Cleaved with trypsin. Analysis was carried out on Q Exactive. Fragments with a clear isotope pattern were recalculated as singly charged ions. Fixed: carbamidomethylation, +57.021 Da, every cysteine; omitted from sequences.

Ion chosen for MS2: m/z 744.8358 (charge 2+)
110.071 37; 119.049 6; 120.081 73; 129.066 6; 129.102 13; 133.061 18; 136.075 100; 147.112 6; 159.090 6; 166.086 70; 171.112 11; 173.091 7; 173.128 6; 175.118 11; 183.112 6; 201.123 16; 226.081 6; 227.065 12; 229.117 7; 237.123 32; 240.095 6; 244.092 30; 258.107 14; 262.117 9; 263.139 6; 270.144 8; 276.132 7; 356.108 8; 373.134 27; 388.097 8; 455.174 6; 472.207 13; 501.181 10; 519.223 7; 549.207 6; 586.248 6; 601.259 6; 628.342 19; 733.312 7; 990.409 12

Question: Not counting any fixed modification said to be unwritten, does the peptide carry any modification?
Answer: No, none.

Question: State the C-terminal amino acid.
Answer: Phenylalanine, written F.

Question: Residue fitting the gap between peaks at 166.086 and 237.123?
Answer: gap=71.037; residue=alanine (A); residue mass=71.037

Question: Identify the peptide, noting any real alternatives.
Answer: DQEVNFQEYVAF
Match probability: 99%
Could also be: none

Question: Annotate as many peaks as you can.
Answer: 120.081 = imm F, 136.075 = imm Y, 166.086 = y1+, 171.112 = int. VA, 201.123 = int. EV-CO, 226.081 = b2-H2O+, 227.065 = b2-NH3+, 229.117 = int. EV, 237.123 = y2+, 240.095 = int. QE-H2O, 244.092 = b2+, 258.107 = int. QE, 262.117 = int. NF, 263.139 = int. YV, 276.132 = int. FQ, 356.108 = b3-NH3+, 373.134 = b3+, 455.174 = b4-NH3+, 586.248 = b5+, 733.312 = b6+, 990.409 = b8+